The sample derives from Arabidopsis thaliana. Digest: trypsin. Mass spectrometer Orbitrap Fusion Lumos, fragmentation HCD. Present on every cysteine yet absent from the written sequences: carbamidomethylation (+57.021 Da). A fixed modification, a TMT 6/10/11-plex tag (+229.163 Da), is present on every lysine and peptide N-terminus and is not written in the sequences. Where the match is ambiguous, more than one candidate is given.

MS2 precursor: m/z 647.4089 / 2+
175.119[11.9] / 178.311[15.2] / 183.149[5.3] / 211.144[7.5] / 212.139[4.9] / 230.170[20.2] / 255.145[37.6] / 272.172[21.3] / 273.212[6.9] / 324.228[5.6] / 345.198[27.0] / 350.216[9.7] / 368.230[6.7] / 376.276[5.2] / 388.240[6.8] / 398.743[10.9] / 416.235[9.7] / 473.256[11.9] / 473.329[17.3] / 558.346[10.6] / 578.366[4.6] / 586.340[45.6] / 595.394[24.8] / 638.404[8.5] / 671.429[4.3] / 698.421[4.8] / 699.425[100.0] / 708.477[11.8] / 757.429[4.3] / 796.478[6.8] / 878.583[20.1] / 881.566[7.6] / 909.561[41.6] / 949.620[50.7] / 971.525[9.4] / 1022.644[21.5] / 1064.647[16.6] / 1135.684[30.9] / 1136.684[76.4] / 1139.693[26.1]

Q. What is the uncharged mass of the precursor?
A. Applying (m/z − 1.00728) × 2 yields 1292.803 Da.

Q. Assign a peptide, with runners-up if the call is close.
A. DAGLLPLLPR, very strong

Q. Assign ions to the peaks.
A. b5 at 699.425; y9 at 949.620; b4 at 586.340; b7 at 909.561; y2-NH3 at 255.145; b1 at 345.198; y5 at 595.394; b8 at 1022.644; y2 at 272.172; cleaved tag at 230.170; y8 at 878.583; y1 at 175.119; b3 at 473.256; y6 at 708.477; a4 at 558.346; b2 at 416.235; prec-H2O++ at 638.404; a7 at 881.566; int LP at 211.144; a2 at 388.240; b6 at 796.478; y3-NH3 at 368.230; int LLP at 324.228; int LP-CO at 183.149; y5-NH3 at 578.366; a5 at 671.429